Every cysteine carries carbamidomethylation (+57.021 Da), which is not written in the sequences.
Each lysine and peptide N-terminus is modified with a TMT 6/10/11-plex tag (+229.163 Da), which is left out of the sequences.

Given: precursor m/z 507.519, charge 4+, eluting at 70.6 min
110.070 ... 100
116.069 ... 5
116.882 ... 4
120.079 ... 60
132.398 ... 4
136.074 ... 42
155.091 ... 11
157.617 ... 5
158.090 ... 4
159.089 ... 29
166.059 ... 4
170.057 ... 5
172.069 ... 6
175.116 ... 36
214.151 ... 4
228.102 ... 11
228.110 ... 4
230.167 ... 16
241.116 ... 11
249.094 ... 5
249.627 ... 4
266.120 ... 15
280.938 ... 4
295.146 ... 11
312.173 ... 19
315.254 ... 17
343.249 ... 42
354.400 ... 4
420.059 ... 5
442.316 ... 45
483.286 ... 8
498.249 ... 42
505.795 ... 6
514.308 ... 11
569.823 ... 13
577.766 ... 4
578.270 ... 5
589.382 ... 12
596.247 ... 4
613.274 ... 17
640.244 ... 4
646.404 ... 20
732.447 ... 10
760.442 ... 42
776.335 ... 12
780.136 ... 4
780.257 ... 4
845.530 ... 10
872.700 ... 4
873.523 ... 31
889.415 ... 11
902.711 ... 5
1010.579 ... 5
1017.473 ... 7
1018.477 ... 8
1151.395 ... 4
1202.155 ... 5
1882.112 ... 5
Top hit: IVFGNIHQIYDWHR
Confidence in the match: 99%
Formula: C93[13C]4H140N25[15N]O22; Calculated monoisotopic mass: 2026.0740 Da; Bonds covered: 13 of 13; Source protein: Triple functional domain protein (Trio, Q0KL02); Species: Mus musculus; Neutral mass: 2026.047 Da
Peaks accounted for: 110.070 (Imm-H) | 120.079 (Imm-F) | 136.074 (Imm-Y) | 158.090 (y1-NH3) | 159.089 (Imm-W) | 172.069 (int(GN)) | 175.116 (y1) | 230.167 (tag ion) | 241.116 (y3-NH3++) | 249.627 (y3++) | 266.120 (int(HQ)) | 295.146 (y2-NH3) | 312.173 (y2) | 315.254 (a1) | 343.249 (b1) | 442.316 (b2) | 498.249 (y3) | 505.795 (b7++) | 569.823 (b8++) | 577.766 (y8++) | 578.270 (y8++ isotope) | 589.382 (b3) | 596.247 (y4-NH3) | 613.274 (y4) | 646.404 (b4) | 732.447 (a5) | 760.442 (b5) | 776.335 (y5) | 845.530 (a6) | 873.523 (b6) | 889.415 (y6) | 1010.579 (b7) | 1017.473 (y7) | 1018.477 (y7 isotope)

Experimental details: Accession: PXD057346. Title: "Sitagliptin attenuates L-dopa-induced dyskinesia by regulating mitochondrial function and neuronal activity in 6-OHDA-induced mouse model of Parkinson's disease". Organism(s): Mus musculus. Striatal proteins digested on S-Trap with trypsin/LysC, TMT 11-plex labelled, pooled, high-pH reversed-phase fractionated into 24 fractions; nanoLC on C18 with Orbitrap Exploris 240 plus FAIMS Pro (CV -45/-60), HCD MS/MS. Sample conditions: run type: fraction series; material: striatum; mixed conditions: vehicle + L-dopa and sitagliptin + L-dopa; fraction: fraction 03. Digested with trypsin. Mass spectrometer: Orbitrap Exploris 240. Fragmentation method: HCD.